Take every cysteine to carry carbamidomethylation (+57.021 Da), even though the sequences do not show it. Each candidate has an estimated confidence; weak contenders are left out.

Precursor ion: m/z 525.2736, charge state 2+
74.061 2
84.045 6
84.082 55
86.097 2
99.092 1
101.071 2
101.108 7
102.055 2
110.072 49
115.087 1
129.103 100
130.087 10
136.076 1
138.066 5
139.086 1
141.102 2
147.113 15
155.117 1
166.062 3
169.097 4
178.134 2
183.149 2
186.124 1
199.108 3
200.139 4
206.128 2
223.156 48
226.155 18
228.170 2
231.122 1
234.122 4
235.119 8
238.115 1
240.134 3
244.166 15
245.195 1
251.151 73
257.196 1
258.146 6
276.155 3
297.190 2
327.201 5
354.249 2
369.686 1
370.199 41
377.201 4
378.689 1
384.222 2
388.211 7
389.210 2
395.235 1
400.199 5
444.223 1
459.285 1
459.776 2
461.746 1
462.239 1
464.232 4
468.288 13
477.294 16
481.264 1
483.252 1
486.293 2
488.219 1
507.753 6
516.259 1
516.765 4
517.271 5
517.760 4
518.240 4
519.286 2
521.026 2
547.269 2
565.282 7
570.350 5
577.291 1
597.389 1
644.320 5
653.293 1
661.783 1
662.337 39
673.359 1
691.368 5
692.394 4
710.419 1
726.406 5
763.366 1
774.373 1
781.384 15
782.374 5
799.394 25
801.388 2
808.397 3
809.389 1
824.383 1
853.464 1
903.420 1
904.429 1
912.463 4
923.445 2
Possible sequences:
1. HLHPTSTEK 0.99
PTMs: none; Formula: C45H72N14O15; Precursor mass error: +2.4 ppm; Intensity explained: 74%; Bonds covered: 8 of 8; Organism: Homo sapiens; Observed mass: 1048.533 Da; Order taken from the database: none
Fragment annotation: 74.061 is imm(T), 84.045 is imm(E-H2O), 84.082 is imm(K-NH3), 86.097 is imm(L/I), 101.108 is imm(K), 102.055 is imm(E), 110.072 is imm(H), 129.103 is y1-H2O+, 130.087 is y1-NH3+, 147.113 is y1+, 199.108 is internal PT, 223.156 is a2+, 235.119 is internal HP, 251.151 is b2+, 258.146 is y2-H2O+, 276.155 is y2+, 370.199 is b3-H2O+, 377.201 is y3+, 378.689 is b7-H2O++, 388.211 is b3+, 400.199 is y7++, 464.232 is y4+, 516.259 is precursor-H2O++, 516.765 is precursor-NH3++, 547.269 is y5-H2O+, 565.282 is y5+, 644.320 is y6-H2O+, 662.337 is y6+, 781.384 is y7-H2O+, 782.374 is y7-NH3+, 799.394 is y7+, 903.420 is b8+, 904.429 is b8+ M+1, 912.463 is y8+

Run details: Species: Homo sapiens. Fragmentation was carried out by HCD.